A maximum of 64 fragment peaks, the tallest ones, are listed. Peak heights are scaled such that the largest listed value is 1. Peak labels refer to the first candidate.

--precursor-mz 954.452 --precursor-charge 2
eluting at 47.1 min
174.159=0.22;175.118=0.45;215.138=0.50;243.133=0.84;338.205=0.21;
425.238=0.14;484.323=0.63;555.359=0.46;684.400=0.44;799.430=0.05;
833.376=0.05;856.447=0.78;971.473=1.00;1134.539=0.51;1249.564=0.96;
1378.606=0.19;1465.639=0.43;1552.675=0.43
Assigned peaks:
m/z 175.118: y1+
m/z 484.323: y4+
m/z 555.359: y5+
m/z 684.400: y6+
m/z 799.430: y7+
m/z 856.447: y8+
m/z 971.473: y9+
m/z 1134.539: y10+
m/z 1249.564: y11+
m/z 1378.606: y12+
m/z 1465.639: y13+
m/z 1552.675: y14+
m/z 833.376: y15++
m/z 243.133: b2+
m/z 338.205: b3-H2O+
m/z 425.238: b4-H2O+
m/z 215.138: a2+
Peptide call: ELLSSQ[+0.9840]DYN[+0.9840]GDEAPVIR
Confidence: very strong
Other possibilities: n/a
PTMs: deamidation on Q6 and deamidation on N9 | Formula: C81H126N20O33 | Calculated monoisotopic mass: 1906.8796 Da | Matched intensity: 97% | Backbone bonds with an ion: 13 of 16

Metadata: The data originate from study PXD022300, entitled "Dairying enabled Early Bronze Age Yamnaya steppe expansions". Experimental condition: organism: Homo sapiens; material: dental calculus (ancient). Protein cleavage by trypsin. The data come from Q Exactive HF.